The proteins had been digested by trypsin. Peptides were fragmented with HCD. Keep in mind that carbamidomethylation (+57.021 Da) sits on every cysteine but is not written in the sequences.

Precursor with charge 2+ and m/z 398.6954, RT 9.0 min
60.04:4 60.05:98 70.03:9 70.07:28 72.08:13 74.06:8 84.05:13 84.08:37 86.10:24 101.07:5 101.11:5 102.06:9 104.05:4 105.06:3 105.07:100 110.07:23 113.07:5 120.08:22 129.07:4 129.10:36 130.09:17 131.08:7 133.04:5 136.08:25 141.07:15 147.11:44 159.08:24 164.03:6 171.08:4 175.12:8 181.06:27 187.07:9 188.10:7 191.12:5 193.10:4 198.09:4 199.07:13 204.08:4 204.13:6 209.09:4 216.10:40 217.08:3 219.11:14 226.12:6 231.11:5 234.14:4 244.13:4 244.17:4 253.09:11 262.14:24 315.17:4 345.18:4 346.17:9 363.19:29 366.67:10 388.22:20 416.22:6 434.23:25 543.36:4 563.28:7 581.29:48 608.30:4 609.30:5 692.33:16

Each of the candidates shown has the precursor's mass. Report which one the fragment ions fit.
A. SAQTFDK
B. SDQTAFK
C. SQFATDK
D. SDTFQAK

Pick C, SQFATDK. A count of matched b and y ions gives 3 for A, 1 for B, 6 for C and 1 for D.

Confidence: near certain, 99%
Peak labels:
a1: 60.05
y5: 581.29
y1: 147.11
b2: 216.10
K-NH3 immonium: 84.08
y1-H2O: 129.10
y3: 363.19
y4: 434.23
y2: 262.14
F immonium: 120.08
y1-NH3: 130.09
y6-NH3: 692.33
int FA: 219.11
b2-NH3: 199.07
Q-NH3 immonium: 84.05
y6-H2O++: 346.17
T immonium: 74.06
y5-H2O: 563.28
a2: 188.10
y4-H2O: 416.22
int FA-CO: 191.12
K immonium: 101.11
Q immonium: 101.07
y2-H2O: 244.13
b2-H2O: 198.09
y3-H2O: 345.18
int TD: 217.08